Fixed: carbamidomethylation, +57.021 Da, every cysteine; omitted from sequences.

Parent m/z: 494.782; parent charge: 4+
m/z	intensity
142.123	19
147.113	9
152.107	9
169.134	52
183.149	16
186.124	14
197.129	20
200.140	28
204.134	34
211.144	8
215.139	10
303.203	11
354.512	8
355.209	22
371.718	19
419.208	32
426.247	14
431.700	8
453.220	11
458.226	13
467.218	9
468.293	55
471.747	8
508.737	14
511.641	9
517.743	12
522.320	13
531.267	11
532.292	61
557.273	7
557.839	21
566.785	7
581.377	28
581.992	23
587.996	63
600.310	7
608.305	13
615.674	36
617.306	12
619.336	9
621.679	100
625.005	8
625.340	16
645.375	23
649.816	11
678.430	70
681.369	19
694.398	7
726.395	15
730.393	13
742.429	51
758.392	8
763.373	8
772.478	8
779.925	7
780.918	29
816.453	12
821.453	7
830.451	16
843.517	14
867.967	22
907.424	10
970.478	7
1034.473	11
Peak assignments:
mz,ion
147.113,y(1) +K
204.134,y(2) +G
303.203,y(3) +V
152.107,y(3)^2
772.478,y(7)
843.517,y(8) +A
522.320,y(10)^2 +SL
557.839,y(11)^2 +A
511.641,y(14)^3 +RYV
587.996,y(16)^3 +ND
621.679,y(17)^3 +T
215.139,b(2) +LT
600.310,b(5) +NDR
763.373,b(6) +Y
186.124,y(2)-H2O
197.129,b(2)-H2O
Call: LTNDRYVASLAARNKVGK [99%]
PTMs: none; Molecular formula: C85H146N28O26; Theoretical neutral mass: 1975.0963 Da; Explained intensity: 28%; Bonds covered: 12 of 17; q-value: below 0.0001; Source protein: Interleukin-6 receptor subunit beta (Il6st, Q00560); Protein positions: 389-406; Measured neutral mass: 1975.099 Da; Residues whose order the peaks leave open: N3-D4, S9-L10, A12-K15

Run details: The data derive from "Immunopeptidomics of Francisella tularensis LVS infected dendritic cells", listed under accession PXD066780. Which protease was used? None; the peptides were measured undigested. Instrument used: Q Exactive.